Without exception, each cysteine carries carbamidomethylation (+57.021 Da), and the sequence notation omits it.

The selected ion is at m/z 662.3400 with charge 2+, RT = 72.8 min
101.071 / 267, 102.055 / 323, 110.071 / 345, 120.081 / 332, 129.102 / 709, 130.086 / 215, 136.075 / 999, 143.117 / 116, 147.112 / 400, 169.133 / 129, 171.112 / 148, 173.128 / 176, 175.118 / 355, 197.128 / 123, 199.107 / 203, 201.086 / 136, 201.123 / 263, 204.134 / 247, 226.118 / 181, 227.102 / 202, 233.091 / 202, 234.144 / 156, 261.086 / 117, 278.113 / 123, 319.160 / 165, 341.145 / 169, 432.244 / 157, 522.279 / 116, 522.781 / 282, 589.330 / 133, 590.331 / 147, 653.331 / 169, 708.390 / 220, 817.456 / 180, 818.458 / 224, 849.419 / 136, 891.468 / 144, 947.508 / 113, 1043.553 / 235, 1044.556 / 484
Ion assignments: y1 at 147.11; y2 at 204.13; y3 at 319.16; y4 at 432.24; y6 at 708.39; y1-18 at 129.10; y1-17 at 130.09; a1 at 101.07; p-18^2 at 653.33; immonium E at 102.06; immonium Y at 136.08
Putative peptide: QSAETVYLLDGK
Confidence in the match: 90%
Calculated monoisotopic mass: 1322.6718 Da
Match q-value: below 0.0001
Source protein: Myotubularin related protein 10 (MTMR10, A0A671XWG9)
Organism: Sparus aurata

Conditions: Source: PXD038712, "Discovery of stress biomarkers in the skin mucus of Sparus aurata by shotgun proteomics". The sample was obtained from Sparus aurata. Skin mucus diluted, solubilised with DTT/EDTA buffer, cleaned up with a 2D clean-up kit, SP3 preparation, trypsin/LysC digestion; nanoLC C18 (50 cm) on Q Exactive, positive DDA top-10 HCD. The sample: material: skin mucus; treatment: hypoxia. Digestion enzyme: trypsin. Acquired on Q Exactive.